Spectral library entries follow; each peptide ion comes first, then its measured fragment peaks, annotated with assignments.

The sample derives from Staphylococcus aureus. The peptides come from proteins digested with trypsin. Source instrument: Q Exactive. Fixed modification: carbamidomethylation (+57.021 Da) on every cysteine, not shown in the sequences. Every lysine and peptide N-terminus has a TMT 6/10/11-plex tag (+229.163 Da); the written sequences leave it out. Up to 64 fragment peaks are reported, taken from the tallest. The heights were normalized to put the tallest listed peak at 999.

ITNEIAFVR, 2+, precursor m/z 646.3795
101.071 = 37; 102.055 = 39 [imm. E];
110.071 = 172; 112.087 = 41 [imm. R-NH3];
120.081 = 247 [imm. F]; 125.107 = 32;
136.076 = 96; 147.113 = 112;
158.092 = 46 [y1-NH3]; 175.119 = 287 [y1];
176.160 = 43; 181.170 = 786;
188.159 = 36; 209.165 = 999;
219.149 = 40; 221.095 = 87;
230.170 = 695 [intact tag]; 237.159 = 810;
247.144 = 35; 248.180 = 158;
257.161 = 56 [y2-NH3]; 260.197 = 35;
315.259 = 108 [a1]; 329.238 = 35;
343.254 = 84 [b1]; 347.228 = 35;
376.275 = 457; 379.229 = 39;
384.228 = 65; 431.188 = 34;
444.302 = 43 [b2]; 447.312 = 81;
473.328 = 33; 475.344 = 107;
492.292 = 54 [y4]; 530.293 = 54;
558.345 = 45 [b3]; 562.376 = 286;
594.380 = 42; 605.376 = 85 [y5];
618.358 = 41; 624.371 = 38;
644.335 = 81; 648.322 = 62;
677.404 = 43; 687.386 = 290 [b4];
691.364 = 31; 719.358 = 319;
734.423 = 113 [y6]; 791.445 = 328;
800.469 = 141 [b5]; 832.442 = 203;
848.460 = 34 [y7]; 871.508 = 206 [b6];
890.512 = 109; 945.523 = 42;
949.509 = 171 [y8]; 1014.549 = 55;
1018.575 = 99 [b7]; 1037.581 = 648;
1062.593 = 75; 1117.624 = 31;
1133.630 = 147; 1273.749 = 35
P(correct): 99%

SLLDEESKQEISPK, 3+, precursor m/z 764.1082
101.071 = 178 [imm. Q]; 110.071 = 446;
136.076 = 389; 173.150 = 75;
175.119 = 96; 207.124 = 101;
230.170 = 999 [intact tag]; 235.119 = 230;
248.180 = 125; 288.203 = 106;
317.202 = 292 [b1]; 343.254 = 123;
376.275 = 370 [y1]; 402.291 = 80 [a2];
430.286 = 247 [b2]; 473.328 = 847 [y2];
490.322 = 304; 543.370 = 173 [b3];
560.359 = 528 [y3]; 561.400 = 97;
589.390 = 392; 609.244 = 74;
644.325 = 72; 658.396 = 625 [b4];
673.444 = 247 [y4]; 694.351 = 166;
787.437 = 154 [b5]; 802.483 = 166 [y5];
823.392 = 100; 916.481 = 201 [b6];
920.447 = 440; 930.544 = 145 [y6];
937.534 = 81; 977.467 = 88;
1003.512 = 80 [b7]; 1203.636 = 266;
1287.801 = 91 [y7]; 1332.777 = 107 [a8];
1360.771 = 158 [b8]; 1374.834 = 261 [y8];
1409.746 = 115; 1437.745 = 221;
1460.836 = 95 [a9]; 1488.829 = 229 [b9];
1503.881 = 249 [y9]; 1508.789 = 142;
1579.819 = 185; 1589.876 = 195 [a10];
1617.869 = 622 [b10]; 1632.919 = 403 [y10];
1702.959 = 79 [a11]; 1707.878 = 120;
1730.953 = 296 [b11]; 1747.946 = 175 [y11];
1799.978 = 101 [b12-H2O]; 1817.984 = 332 [b12];
1861.028 = 214 [y12]; 1974.112 = 125 [y13];
1976.061 = 85; 2061.147 = 241;
2115.165 = 165; 2132.172 = 750;
2260.297 = 82; 2272.298 = 307
P(correct): 99%

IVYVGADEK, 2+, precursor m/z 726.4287
110.072 = 101; 136.076 = 42 [imm. Y];
173.149 = 53; 175.119 = 51;
175.156 = 26; 176.160 = 55;
186.153 = 23; 188.159 = 48;
229.166 = 26; 230.170 = 999 [intact tag];
235.144 = 30 [internal-VY-CO]; 248.180 = 33;
263.139 = 29 [internal-VY]; 290.146 = 15;
315.259 = 357 [a1]; 342.250 = 16;
342.270 = 38; 343.254 = 617 [b1];
376.275 = 285 [y1]; 401.146 = 28;
414.327 = 81 [a2]; 433.296 = 23;
442.322 = 535 [b2]; 487.308 = 64 [y2-H2O];
505.318 = 491 [y2]; 529.204 = 23;
577.390 = 70 [a3]; 586.376 = 27;
600.305 = 19; 605.386 = 498 [b3];
620.345 = 121 [y3]; 634.034 = 56;
634.368 = 65; 634.703 = 25;
663.387 = 26; 676.458 = 55 [a4];
691.383 = 80 [y4]; 693.357 = 29;
704.454 = 239 [b4]; 717.424 = 29 [precursor-H2O++];
747.395 = 19; 748.402 = 506 [y5];
761.475 = 97 [b5]; 776.469 = 24;
804.517 = 16 [a6]; 832.513 = 65 [b6];
847.471 = 270 [y6]; 853.409 = 18;
890.486 = 25; 923.539 = 20;
947.539 = 203 [b7]; 992.519 = 14 [y7-H2O];
1010.534 = 323 [y7]; 1048.583 = 16 [a8];
1076.581 = 61 [b8]; 1080.663 = 21;
1091.590 = 17 [y8-H2O]; 1094.593 = 34;
1109.603 = 347 [y8]; 1222.686 = 85;
1276.710 = 24; 1279.708 = 26;
1293.723 = 169; 1314.717 = 18
P(correct): 99%